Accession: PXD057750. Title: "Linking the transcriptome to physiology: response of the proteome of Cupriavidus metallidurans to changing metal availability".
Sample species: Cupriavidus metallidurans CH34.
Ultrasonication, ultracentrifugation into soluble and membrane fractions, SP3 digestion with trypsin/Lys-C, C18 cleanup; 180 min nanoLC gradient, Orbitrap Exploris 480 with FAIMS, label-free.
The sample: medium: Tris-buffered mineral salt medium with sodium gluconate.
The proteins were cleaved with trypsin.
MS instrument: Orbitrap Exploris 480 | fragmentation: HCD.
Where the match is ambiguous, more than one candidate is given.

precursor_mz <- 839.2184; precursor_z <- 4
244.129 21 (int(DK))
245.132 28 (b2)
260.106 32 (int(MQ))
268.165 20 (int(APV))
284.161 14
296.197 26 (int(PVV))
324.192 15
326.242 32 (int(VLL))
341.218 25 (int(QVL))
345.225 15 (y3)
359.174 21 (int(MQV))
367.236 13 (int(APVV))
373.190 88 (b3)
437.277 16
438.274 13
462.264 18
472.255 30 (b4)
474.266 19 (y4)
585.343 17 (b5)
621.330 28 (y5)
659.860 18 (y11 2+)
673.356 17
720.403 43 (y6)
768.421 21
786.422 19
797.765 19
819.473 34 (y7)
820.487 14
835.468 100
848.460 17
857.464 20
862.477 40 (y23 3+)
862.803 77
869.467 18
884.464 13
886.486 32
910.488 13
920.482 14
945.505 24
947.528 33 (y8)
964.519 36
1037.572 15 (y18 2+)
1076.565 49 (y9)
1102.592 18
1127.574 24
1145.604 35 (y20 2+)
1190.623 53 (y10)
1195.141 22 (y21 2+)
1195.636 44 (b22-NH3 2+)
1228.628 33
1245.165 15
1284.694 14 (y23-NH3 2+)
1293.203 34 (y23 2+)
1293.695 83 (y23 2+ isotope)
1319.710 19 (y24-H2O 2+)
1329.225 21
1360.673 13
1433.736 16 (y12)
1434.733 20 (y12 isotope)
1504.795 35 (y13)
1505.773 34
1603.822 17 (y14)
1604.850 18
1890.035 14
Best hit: LMQVLLAPVVSEK[+57.0215]ATLVADKNEQVVFEVAR
Confidence: 70%
Measured neutral mass: 3352.844 Da